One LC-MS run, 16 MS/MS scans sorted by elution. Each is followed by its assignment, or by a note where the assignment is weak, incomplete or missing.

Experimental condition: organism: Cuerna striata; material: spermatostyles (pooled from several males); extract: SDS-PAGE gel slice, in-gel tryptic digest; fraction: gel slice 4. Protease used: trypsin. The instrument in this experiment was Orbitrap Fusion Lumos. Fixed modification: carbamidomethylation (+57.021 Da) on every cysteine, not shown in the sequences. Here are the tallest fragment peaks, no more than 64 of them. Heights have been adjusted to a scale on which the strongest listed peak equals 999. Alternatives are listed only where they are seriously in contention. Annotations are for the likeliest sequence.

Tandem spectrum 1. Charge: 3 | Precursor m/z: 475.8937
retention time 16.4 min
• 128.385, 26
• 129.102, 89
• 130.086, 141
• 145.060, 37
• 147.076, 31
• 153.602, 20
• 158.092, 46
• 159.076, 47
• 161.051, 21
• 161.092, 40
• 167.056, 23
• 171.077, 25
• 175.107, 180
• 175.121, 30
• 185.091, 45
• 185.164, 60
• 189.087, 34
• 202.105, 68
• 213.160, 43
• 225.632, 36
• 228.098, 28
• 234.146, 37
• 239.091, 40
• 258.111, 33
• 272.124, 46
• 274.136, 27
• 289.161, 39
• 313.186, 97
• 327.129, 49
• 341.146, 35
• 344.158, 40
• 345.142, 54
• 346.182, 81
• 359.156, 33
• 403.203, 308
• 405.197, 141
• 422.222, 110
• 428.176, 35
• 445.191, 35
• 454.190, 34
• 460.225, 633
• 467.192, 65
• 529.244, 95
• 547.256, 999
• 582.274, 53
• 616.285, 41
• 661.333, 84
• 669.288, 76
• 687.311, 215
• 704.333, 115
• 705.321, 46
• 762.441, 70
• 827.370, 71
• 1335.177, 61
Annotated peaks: -
Possible identities: none found
Precursor neutral mass: 1424.659 Da

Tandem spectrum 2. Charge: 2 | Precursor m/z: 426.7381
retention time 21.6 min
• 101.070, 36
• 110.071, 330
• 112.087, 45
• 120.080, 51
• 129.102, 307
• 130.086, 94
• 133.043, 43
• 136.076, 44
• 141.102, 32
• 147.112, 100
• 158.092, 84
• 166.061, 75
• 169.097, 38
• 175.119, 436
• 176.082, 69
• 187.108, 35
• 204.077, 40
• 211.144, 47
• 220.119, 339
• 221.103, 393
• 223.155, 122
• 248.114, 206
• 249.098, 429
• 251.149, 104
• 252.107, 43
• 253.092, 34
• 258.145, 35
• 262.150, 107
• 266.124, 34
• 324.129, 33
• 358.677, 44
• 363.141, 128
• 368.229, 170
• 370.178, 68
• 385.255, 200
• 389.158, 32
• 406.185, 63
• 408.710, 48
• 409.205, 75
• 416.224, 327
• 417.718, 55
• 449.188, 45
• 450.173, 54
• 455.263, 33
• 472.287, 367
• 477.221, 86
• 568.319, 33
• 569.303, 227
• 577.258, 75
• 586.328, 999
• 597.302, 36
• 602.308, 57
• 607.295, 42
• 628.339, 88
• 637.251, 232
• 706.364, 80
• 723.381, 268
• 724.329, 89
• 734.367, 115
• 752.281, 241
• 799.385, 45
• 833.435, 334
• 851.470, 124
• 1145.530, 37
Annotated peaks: -
Possible identities: unknown
Precursor neutral mass: 851.462 Da

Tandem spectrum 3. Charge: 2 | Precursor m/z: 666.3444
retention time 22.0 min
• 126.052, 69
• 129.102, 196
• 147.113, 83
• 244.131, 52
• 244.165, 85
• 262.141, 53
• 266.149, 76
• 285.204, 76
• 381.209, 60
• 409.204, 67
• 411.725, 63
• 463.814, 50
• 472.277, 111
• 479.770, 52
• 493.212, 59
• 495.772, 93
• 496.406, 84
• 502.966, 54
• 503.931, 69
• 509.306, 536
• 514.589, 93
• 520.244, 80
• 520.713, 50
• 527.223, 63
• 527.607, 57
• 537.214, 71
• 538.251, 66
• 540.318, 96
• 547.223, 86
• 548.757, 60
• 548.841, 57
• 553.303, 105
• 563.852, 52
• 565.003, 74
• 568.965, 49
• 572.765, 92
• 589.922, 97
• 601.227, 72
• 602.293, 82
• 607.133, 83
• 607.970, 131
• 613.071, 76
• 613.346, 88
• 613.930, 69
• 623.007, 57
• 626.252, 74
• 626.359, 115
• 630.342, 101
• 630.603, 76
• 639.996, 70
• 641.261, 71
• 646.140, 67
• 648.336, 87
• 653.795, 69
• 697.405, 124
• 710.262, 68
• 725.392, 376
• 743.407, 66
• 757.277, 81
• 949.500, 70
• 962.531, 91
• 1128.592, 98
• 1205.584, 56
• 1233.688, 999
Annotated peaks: -
Possible identities: unassigned
Precursor neutral mass: 1330.674 Da

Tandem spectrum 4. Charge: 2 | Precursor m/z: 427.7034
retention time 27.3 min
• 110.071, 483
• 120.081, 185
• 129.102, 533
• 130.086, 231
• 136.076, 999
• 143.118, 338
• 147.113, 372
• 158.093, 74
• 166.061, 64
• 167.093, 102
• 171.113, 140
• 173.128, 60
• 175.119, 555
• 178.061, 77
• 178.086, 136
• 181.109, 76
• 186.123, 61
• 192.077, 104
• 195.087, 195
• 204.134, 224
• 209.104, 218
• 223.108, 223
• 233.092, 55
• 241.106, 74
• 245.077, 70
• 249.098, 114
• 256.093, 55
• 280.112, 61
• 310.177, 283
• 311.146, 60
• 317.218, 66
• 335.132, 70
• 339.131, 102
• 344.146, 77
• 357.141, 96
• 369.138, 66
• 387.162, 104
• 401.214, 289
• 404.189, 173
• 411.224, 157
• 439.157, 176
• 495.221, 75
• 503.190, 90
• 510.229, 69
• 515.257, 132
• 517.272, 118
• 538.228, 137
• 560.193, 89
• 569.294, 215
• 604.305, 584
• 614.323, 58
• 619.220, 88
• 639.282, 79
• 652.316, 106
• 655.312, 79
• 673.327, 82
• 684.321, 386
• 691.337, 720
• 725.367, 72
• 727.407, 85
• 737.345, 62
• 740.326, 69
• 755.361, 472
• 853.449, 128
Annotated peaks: 136.076 immonium Y; 691.337 y6; 604.305 y5; 175.119 y1; 223.108 a2; 404.189 y3; 517.272 y4; 387.162 y3-17; 673.327 y6-18; 158.093 y1-17; 233.092 b2-18
Possible identities:
#1 YSSINDR 0.95
Mods: none; Molecular formula: C35H55N11O14; Calculated monoisotopic mass: 853.3930 Da; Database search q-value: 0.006; Precursor neutral mass: 853.392 Da

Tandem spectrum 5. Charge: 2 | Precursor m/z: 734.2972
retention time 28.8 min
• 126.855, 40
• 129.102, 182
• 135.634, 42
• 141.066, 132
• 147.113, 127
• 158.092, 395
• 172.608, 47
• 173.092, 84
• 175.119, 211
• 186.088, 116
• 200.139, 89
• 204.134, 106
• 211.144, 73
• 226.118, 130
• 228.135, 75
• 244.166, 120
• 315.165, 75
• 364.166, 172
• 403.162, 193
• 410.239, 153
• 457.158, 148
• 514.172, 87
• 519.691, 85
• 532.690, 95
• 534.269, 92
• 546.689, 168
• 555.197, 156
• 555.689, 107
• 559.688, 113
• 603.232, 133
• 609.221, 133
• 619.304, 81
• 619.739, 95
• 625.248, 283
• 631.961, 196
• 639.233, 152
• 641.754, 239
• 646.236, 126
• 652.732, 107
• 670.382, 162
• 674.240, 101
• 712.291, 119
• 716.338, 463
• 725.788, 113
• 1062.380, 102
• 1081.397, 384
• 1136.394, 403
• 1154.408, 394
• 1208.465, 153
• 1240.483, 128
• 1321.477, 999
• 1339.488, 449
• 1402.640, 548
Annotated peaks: -
Possible identities: no peptide assigned
Precursor neutral mass: 1466.580 Da

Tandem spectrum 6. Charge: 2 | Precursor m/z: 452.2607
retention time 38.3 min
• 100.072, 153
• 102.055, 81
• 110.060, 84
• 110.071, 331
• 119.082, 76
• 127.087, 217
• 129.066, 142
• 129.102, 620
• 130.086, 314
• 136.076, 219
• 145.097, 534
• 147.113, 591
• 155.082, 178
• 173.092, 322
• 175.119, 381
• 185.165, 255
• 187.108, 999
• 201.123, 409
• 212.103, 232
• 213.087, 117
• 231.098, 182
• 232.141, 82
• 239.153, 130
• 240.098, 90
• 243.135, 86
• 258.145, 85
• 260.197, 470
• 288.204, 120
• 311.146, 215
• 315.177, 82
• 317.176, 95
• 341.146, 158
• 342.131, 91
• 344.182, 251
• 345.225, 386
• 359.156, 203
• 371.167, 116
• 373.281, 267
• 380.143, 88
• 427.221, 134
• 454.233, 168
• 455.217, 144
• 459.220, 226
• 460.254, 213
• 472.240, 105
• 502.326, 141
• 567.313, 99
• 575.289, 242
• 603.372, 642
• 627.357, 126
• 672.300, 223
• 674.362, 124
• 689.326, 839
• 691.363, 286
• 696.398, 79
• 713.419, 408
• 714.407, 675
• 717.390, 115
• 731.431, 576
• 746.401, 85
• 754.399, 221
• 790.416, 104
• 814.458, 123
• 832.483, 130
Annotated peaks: 714.407 y6-17; 603.372 y5; 129.102 y1-18; 147.113 y1; 731.431 y6; 145.097 a2; 260.197 y2; 713.419 y6-18; 173.092 b2; 130.086 y1-17; 373.281 y3; 344.182 internal TEI; 359.156 internal QTE; 155.082 b2-18; 341.146 internal QTE-18; 502.326 y4; 832.483 y7; 472.240 internal QTEI; 102.055 immonium E
Possible identities:
#1 ATQTEILK 0.99
Mods: none; Molecular formula: C39H70N10O14; Calculated monoisotopic mass: 902.5073 Da; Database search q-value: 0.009; Precursor neutral mass: 902.507 Da

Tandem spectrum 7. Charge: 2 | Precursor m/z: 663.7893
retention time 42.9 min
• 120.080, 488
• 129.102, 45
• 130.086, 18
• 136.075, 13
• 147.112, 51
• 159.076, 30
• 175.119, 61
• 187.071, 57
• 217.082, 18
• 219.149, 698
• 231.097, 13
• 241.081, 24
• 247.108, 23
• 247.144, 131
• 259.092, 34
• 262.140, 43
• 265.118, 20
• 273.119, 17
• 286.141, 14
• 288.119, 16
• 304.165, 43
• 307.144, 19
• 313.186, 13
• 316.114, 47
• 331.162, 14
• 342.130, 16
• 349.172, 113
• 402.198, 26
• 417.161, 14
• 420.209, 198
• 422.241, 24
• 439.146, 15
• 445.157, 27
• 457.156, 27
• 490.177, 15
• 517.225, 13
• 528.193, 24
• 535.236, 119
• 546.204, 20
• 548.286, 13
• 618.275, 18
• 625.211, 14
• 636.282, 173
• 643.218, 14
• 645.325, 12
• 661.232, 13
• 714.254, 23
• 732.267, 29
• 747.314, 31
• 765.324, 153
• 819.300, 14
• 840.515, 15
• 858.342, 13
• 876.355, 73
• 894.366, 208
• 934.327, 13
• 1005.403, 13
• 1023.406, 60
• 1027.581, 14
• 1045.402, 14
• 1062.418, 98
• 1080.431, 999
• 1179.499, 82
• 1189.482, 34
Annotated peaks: -
Possible identities: not identified
Precursor neutral mass: 1325.564 Da

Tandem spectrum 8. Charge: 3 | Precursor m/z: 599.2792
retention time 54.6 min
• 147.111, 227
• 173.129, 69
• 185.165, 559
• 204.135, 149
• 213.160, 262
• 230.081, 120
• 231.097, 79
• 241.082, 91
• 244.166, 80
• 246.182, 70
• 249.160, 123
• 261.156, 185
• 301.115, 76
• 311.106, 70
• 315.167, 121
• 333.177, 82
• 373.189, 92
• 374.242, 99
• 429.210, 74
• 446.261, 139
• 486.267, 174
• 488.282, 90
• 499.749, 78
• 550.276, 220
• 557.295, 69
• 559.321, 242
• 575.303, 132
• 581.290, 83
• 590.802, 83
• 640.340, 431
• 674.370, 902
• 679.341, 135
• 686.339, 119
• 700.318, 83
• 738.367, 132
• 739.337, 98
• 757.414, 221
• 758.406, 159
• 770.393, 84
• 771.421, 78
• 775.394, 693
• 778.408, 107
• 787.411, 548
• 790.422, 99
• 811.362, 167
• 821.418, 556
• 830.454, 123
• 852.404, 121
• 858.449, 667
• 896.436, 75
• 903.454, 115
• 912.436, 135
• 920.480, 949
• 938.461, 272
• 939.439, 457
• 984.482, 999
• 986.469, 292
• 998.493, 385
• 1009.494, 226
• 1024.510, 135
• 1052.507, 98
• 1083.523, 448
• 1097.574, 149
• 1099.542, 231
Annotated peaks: -
Possible identities: unidentified
Precursor neutral mass: 1794.816 Da

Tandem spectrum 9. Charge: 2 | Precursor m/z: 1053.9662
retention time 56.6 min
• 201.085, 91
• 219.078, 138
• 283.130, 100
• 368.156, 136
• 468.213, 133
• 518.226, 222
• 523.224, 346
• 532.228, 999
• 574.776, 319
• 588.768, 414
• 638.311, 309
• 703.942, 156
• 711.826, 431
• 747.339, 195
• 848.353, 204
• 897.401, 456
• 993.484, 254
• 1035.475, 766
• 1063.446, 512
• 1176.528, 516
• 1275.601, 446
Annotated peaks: -
Possible identities: none found
Precursor neutral mass: 2105.918 Da

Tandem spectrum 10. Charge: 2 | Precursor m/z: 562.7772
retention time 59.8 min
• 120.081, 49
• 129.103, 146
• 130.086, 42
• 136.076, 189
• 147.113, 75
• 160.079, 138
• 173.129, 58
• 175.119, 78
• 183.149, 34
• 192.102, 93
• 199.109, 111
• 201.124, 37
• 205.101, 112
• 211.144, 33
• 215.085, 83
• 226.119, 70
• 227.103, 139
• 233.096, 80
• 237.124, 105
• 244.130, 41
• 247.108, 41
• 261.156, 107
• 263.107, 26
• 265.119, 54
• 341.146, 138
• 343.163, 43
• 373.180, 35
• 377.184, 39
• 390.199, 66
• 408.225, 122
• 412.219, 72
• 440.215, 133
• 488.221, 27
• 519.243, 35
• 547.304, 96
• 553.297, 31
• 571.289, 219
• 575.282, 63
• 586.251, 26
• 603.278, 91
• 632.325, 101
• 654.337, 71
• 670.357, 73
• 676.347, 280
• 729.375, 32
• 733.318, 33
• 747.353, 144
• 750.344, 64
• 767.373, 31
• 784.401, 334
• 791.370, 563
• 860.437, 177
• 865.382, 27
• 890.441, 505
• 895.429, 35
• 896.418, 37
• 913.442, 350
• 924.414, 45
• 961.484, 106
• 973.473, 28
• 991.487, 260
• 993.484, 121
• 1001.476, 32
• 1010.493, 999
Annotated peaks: 136.076 immonium Y; 860.437 y7; 129.103 y1-18; 747.353 y6; 961.484 y8; 237.124 a2; 632.325 y5; 147.113 y1; 390.199 y3; 265.119 b2; 130.086 y1-17; 247.108 b2-18; 519.243 y4
Possible identities:
#1 YTLDLENEK 0.85
Mods: none; Molecular formula: C49H77N11O19; Calculated monoisotopic mass: 1123.5397 Da; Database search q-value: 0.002; Precursor neutral mass: 1123.540 Da
Probable co-eluting peptide: IPENVYFNK, charge 2, m/z 562.29; its peaks: 211.144 b2; 261.156 y2; 408.225 y3; 553.297 b5; 571.289 y4; 670.357 y5; 784.401 y6; 913.442 y7; 1010.493 y8

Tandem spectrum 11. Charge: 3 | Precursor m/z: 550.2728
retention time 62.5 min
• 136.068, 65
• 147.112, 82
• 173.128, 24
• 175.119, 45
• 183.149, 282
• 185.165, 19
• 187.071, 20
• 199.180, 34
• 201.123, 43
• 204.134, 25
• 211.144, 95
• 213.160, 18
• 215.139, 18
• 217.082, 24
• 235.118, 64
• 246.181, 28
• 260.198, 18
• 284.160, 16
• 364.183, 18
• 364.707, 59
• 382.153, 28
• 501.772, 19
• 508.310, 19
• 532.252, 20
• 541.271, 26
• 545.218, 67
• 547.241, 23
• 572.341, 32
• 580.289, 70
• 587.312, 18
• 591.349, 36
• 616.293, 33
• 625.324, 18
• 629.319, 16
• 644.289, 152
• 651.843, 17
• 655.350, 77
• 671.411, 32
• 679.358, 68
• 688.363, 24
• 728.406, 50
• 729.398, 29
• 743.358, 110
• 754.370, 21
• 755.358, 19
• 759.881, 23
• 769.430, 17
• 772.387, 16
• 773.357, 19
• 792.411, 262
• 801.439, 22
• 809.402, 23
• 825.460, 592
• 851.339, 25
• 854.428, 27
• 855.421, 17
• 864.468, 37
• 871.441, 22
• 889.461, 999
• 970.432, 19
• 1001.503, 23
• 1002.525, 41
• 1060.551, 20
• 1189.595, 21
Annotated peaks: 644.289 b6; 147.112 y1; 616.293 a6; 854.428 b8-17; 217.082 a2; 871.441 b8; 754.370 b7-18; 755.358 b7-17; 772.387 b7
Possible identities:
#1 EDINTAKVTENADTK 0.30
Precursor neutral mass: 1647.797 Da

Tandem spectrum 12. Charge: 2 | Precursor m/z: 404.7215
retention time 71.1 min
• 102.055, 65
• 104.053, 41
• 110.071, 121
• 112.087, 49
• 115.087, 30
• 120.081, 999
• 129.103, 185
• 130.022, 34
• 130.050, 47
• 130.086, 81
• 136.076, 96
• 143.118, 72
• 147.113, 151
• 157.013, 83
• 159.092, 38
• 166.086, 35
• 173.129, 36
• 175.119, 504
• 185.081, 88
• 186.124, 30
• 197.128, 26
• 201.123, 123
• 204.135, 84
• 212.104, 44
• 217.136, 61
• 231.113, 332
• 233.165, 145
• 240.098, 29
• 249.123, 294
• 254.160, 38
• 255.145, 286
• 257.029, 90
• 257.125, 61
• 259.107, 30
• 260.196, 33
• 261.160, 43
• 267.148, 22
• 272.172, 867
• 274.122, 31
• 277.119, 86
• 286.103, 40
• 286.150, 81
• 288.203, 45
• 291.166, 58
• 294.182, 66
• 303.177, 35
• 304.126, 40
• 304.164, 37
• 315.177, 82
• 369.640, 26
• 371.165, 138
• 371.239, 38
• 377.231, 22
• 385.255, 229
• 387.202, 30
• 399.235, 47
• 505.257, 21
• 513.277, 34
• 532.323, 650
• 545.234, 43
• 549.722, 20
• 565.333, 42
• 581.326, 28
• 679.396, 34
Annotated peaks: -
Possible identities: not identified
Precursor neutral mass: 807.428 Da

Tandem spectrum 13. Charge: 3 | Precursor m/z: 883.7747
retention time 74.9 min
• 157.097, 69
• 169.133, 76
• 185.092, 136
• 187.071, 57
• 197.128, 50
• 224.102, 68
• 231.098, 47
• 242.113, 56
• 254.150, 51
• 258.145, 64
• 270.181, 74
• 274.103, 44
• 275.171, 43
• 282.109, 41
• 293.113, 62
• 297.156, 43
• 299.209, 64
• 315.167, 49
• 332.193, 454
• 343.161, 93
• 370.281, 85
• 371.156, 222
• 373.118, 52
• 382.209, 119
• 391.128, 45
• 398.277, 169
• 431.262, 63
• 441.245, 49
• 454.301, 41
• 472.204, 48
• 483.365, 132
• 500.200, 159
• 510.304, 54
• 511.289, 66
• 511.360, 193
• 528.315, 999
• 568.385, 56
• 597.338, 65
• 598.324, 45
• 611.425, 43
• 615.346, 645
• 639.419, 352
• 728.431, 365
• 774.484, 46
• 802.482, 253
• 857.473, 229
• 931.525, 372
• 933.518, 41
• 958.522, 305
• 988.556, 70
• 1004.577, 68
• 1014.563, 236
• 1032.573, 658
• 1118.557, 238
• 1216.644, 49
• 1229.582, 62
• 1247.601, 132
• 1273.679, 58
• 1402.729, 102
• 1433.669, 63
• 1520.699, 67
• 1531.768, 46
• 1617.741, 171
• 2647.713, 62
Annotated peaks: -
Possible identities: no peptide assigned
Precursor neutral mass: 2648.302 Da

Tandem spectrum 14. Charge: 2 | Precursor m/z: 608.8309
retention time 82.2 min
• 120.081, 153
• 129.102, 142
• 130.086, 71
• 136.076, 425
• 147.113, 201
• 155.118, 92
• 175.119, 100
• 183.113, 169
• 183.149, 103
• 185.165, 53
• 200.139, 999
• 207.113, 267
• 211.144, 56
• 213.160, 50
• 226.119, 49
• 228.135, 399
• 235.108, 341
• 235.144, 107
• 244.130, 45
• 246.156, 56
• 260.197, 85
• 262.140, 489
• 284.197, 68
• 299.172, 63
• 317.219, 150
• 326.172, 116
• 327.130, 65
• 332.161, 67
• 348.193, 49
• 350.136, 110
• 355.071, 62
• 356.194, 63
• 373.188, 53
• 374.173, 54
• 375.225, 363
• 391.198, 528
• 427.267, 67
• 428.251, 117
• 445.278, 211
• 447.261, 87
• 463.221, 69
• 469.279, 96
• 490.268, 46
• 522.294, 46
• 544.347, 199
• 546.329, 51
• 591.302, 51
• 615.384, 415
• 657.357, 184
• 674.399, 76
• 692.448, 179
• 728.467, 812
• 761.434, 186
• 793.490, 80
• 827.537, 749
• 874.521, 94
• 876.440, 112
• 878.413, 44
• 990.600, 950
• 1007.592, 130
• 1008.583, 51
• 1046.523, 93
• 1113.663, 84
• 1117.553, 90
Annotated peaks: 876.440 y8; 175.119 y1; 246.156 y2
Possible identities:
#1 GAIVGMTLPMAR 0.35
Precursor neutral mass: 1215.647 Da
Probable co-eluting peptide: NLYVIAVQGIK, charge 2, m/z 609.37; its peaks: 147.113 y1; 228.135 b2; 260.197 y2; 317.219 y3; 391.198 b3; 445.278 y4; 490.268 b4; 544.347 y5; 615.384 y6; 728.467 y7; 827.537 y8; 990.600 y9

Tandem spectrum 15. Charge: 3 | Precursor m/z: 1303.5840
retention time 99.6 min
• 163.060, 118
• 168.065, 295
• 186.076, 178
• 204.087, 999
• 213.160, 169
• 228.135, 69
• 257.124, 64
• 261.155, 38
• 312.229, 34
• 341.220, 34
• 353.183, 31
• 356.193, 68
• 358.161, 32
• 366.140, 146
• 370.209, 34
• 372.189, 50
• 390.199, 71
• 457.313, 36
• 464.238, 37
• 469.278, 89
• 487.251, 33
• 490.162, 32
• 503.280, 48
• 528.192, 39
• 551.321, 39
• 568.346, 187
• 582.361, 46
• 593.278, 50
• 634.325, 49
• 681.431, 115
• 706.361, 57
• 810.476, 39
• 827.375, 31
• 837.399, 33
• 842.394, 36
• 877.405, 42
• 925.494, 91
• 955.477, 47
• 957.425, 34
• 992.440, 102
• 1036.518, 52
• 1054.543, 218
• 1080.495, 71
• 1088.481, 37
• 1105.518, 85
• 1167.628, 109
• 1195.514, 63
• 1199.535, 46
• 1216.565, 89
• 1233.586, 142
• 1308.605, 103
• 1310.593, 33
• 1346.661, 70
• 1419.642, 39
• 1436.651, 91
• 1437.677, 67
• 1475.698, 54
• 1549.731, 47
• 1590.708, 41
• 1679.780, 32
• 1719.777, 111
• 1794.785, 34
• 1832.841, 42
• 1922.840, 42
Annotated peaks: -
Possible identities: unknown
Precursor neutral mass: 3907.730 Da

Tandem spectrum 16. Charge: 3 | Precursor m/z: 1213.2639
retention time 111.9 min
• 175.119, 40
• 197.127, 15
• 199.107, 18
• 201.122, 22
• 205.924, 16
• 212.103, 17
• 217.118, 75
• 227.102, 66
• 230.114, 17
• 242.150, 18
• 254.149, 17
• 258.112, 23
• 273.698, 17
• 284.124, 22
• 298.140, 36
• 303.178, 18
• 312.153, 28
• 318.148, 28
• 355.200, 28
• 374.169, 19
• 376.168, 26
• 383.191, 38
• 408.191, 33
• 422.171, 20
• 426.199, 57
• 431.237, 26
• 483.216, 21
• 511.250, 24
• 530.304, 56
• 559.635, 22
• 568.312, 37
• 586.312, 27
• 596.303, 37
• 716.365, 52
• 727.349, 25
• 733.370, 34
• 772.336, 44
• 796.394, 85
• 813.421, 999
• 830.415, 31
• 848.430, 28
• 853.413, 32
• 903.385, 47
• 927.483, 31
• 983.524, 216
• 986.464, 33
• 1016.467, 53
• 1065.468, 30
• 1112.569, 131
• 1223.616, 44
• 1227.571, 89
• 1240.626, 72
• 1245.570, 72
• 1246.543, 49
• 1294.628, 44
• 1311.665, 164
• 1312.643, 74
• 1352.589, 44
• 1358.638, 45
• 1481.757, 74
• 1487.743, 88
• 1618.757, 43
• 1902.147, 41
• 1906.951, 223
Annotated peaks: -
Possible identities: no confident match
Precursor neutral mass: 3636.770 Da